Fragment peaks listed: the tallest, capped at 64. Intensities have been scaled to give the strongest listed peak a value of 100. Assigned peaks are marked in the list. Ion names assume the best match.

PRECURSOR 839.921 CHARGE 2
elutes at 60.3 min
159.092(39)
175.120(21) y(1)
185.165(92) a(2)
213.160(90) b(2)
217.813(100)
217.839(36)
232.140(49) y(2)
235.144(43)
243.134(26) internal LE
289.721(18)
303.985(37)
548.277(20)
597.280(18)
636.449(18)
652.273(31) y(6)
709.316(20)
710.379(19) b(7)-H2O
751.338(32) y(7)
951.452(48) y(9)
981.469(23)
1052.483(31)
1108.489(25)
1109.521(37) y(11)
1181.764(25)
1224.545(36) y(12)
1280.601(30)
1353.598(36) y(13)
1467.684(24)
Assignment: IVLEDGTLSVM(+15.99)EGSGR, probability 99%
Molecular formula: C69H119N19O27S
Calculated mass: 1677.8244 Da
Matched intensity: 50%
Backbone bonds with an ion: 9 of 15
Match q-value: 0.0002
Protein match: Dihydropyrimidinase-related protein 4 isoform X1 (dpysl4, A0A8M9Q8F2)
Residues: 553-568
Precursor neutral mass: 1677.827 Da
Order taken from the database: I1-V2, G6-T7, L8-S9, M11-S14

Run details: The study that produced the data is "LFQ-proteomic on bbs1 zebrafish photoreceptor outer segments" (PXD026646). Material from Danio rerio was analysed. Sample conditions: material: photoreceptor outer segments (retina); genotype: bbs1 knockout; time: adult, 5 months; extract: sucrose gradient enriched outer segments. Protein cleavage by trypsin. These are HCD spectra acquired on Q Exactive HF.